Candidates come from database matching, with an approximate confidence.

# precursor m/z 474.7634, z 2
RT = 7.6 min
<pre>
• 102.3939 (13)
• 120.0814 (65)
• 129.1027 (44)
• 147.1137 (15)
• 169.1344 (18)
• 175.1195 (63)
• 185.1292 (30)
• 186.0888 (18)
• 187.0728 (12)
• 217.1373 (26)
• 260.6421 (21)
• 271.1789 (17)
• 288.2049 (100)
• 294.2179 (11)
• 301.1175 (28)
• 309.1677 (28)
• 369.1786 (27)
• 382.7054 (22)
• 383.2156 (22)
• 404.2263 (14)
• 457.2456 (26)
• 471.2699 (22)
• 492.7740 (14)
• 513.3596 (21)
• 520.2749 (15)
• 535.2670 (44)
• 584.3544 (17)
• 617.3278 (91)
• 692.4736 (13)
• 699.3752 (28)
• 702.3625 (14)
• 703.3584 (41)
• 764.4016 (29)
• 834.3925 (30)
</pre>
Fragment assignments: 175.1195 is y(1); 383.2156 is y(3); 520.2749 is y(4); 260.6421 is y(4)++; 617.3278 is y(5); 309.1677 is y(5)++; 764.4016 is y(6); 382.7054 is y(6)++; 185.1292 is b(2); 120.0814 is imm. F
ID: ALFPHHAR
Assignment confidence: 99%
Modifications: none; Calculated monoisotopic mass: 947.5090 Da; Explained intensity: 39%; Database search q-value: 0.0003; Source protein: ABC transporter, TroCD-like (DEACI_2648, A0A8S0XXY0); Protein positions: 271-278; Measured neutral mass: 947.512 Da; Residues whose order the peaks leave open: A1-L2, H6-A7

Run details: Material from Acididesulfobacillus acetoxydans was analysed. Experimental condition: strain: DSM 29876; material: cells; medium: anoxic basal medium with glycerol and yeast extract; time: mid-exponential phase; treatment: sulfate as electron acceptor (20 mM sulfate). Proteolysis was carried out with trypsin. Instrument and fragmentation method: Orbitrap Exploris 480, HCD.